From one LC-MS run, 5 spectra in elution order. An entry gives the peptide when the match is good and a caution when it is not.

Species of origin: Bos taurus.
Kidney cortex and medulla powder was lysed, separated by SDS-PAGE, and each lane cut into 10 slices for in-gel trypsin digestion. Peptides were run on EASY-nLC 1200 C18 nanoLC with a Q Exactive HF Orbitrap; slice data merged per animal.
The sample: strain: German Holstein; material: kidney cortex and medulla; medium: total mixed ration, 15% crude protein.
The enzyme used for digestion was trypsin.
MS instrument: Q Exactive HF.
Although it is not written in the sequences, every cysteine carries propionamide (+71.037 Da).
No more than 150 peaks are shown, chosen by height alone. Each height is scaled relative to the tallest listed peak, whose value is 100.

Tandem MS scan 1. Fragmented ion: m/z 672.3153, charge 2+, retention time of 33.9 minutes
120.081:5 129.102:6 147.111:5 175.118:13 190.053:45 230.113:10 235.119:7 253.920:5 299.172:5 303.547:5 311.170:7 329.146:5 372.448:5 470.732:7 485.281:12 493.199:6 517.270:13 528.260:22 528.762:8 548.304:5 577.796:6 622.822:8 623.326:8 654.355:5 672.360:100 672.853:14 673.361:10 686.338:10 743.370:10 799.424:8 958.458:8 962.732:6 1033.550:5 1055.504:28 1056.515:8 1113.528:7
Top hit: [Acetyl]-M[Oxidation]VPSQEEPAAAR (fairly high)
Organism: Bos taurus | Residues the ladder does not order: S4-Q5, P8-A11
Fragment annotation:
ion	m/z
y1	175.12
b1	190.05
int(PAAA)	311.17
y9-18^2+	470.73
y5	485.28
y10^2+	528.26
y10^2+ 13C	528.76
y11^2+	577.80
y7	743.37
y9	958.46
y10	1055.50
y10 13C	1056.52

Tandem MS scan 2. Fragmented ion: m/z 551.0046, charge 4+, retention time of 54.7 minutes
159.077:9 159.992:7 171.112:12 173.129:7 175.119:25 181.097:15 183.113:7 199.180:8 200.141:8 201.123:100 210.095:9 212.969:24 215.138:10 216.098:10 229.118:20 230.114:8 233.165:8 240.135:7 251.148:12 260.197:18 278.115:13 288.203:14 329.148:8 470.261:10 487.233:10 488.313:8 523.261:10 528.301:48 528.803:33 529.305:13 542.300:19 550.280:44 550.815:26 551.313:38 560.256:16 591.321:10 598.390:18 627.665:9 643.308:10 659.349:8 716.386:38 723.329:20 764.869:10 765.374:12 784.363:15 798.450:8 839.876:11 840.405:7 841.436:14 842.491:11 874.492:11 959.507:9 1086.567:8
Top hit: DLYNQDDNHQELGSFHIR (fairly high)
Organism: Bos taurus | Residues the ladder does not order: D1-L2, Y3-Q5, D6-H9, Q10-L12, G13-H16
Fragment annotation:
ion	m/z
y1	175.12
a2	201.12
b2	229.12
y2	288.20
y6	716.39
y13^2+	784.36
y14-17^2+	839.88
y9	1086.57

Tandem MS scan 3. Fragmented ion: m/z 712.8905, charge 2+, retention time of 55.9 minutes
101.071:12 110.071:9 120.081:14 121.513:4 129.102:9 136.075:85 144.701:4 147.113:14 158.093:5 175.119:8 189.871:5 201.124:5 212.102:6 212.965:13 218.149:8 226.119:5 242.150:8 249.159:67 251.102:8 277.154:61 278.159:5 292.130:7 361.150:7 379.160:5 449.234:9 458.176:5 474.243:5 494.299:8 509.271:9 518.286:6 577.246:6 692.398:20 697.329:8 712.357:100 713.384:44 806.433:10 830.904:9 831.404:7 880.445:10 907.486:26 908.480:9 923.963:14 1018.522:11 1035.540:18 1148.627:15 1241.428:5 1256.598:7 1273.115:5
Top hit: unknown

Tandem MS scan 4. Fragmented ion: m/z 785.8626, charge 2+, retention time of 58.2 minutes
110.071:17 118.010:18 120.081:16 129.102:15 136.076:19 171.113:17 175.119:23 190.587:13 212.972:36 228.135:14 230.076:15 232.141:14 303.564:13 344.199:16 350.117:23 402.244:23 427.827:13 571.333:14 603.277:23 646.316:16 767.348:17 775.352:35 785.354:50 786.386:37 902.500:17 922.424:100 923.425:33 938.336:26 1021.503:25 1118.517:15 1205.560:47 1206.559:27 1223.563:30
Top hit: unknown

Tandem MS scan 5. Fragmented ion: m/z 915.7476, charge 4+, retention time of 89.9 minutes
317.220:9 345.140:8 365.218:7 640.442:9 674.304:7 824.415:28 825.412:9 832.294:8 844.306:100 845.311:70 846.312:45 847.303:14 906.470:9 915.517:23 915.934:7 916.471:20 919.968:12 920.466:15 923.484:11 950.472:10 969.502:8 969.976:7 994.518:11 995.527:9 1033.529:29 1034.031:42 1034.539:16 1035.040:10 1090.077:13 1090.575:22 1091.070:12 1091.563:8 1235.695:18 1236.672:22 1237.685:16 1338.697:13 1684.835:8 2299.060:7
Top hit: no peptide assigned